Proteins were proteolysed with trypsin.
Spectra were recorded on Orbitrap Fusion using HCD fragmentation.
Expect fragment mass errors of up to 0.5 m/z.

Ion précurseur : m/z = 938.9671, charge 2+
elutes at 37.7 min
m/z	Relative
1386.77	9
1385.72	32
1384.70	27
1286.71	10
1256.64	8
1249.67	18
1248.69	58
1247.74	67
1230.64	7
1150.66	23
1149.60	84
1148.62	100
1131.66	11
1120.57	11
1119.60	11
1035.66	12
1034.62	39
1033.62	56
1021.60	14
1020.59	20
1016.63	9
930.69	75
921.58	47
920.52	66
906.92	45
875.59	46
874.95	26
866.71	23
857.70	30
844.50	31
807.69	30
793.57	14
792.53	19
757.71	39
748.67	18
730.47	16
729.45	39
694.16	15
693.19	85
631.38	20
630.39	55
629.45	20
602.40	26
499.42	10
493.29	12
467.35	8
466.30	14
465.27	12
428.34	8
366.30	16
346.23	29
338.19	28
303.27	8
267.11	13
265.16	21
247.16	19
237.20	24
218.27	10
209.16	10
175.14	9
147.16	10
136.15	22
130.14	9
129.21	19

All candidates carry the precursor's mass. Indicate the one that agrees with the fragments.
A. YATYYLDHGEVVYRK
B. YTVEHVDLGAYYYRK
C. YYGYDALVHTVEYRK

YTVEHVDLGAYYYRK, option B. The matched b and y ions number 6 for A, 18 for B and 5 for C.

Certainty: confident
Fragment assignments: 129.21 -> y1-18 | 147.16 -> y1 | 237.20 -> a2 | 247.16 -> b2-18 | 265.16 -> b2 | 303.27 -> y2 | 346.23 -> b3-18 | 465.27 -> a4 | 466.30 -> y3 | 493.29 -> b4 | 602.40 -> a5 | 629.45 -> y4 | 630.39 -> b5 | 631.38 -> b5 13C | 693.19 -> y11^2+ | 729.45 -> b6 | 730.47 -> b6 13C | 757.71 -> y12^2+ | 792.53 -> y5 | 844.50 -> b7 | 857.70 -> y14^2+ | 920.52 -> y7 | 921.58 -> y7 13C | 1016.63 -> y8-17 | 1033.62 -> y8 | 1034.62 -> y8 13C | 1131.66 -> y9-17 | 1148.62 -> y9 | 1149.60 -> y9 13C | 1247.74 -> y10 | 1384.70 -> y11